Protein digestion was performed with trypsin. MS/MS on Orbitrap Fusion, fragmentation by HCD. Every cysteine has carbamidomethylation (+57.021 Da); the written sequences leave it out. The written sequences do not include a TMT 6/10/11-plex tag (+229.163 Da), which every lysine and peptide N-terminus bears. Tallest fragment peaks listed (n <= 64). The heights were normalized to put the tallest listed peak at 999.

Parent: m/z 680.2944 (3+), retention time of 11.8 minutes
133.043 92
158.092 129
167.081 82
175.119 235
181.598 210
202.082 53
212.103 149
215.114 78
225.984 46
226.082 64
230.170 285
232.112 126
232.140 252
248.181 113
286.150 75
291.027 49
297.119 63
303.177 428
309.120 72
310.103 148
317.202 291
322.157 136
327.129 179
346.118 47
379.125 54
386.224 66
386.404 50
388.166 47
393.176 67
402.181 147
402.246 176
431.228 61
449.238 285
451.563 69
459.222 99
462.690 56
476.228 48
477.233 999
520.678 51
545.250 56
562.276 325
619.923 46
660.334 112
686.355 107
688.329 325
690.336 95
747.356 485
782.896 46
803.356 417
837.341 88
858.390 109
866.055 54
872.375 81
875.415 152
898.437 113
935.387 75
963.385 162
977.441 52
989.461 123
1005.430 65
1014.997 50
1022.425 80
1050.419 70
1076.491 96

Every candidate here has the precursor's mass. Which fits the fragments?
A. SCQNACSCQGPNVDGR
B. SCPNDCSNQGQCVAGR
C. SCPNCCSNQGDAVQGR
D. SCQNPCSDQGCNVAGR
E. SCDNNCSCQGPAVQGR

The answer is SCPNDCSNQGQCVAGR, option B.

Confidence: near certain, 99%
Annotated peaks: {"133.043": "imm C(cam)", "158.092": "y1-NH3", "175.119": "y1", "202.082": "int. SN", "212.103": "int. PN", "215.114": "y2-NH3", "230.170": "whole tag", "232.140": "y2", "286.150": "y3-NH3", "303.177": "y3", "317.202": "b1", "327.129": "int. PND", "346.118": "int. GQC", "388.166": "int. QCV", "402.246": "y4", "449.238": "a2", "459.222": "b2-H2O", "477.233": "b2", "545.250": "y5-NH3", "562.276": "y5", "660.334": "a4", "688.329": "b4", "690.336": "y6", "747.356": "y7", "803.356": "b5", "858.390": "y8-NH3", "875.415": "y8", "935.387": "a6", "963.385": "b6", "989.461": "y9", "1022.425": "a7", "1050.419": "b7", "1076.491": "y10"}
Probably mixed in: SACCEPAHPDGTAGPGAR/3 at m/z 680.65, with y8 686.355, b5 837.341, y10 898.437, b7 1005.430